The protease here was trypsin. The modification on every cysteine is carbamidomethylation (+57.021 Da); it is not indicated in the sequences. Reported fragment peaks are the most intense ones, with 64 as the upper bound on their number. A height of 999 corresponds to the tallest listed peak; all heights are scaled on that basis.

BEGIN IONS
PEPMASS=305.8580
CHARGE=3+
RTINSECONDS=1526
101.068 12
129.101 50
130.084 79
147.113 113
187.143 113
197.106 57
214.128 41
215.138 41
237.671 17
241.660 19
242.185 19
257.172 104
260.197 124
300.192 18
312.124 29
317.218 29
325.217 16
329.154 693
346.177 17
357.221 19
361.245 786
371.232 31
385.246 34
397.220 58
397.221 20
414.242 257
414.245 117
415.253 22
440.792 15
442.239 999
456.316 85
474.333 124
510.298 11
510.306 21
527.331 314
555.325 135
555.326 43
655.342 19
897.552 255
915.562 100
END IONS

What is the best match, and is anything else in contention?
GRDLLTLK
Estimated confidence: 0.99

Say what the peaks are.
442.239 = b4 | 361.245 = y3 | 329.154 = b3 | 527.331 = a5 | 555.325 = b5 | 260.197 = y2 | 474.333 = y4 | 414.245 = a4 | 147.113 = y1 | 187.143 = internal-LT-28 | 915.562 = parent | 456.316 = y4-18 | 130.084 = y1-17 | 197.106 = b2-17 | 129.101 = y1-18 | 215.138 = internal-LT | 214.128 = b2 | 312.124 = b3-17 | 242.185 = y2-18 | 237.671 = y4^2

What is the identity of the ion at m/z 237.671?
Peak at m/z 237.671, assigned y4^2: the last 4 residues (LTLK), charge 2+.

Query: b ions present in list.
b2, b3, b4 and b5.

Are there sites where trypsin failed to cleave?
Cleavage did not occur after R2; the total is 1.

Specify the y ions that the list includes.
y1, y2, y3 and y4.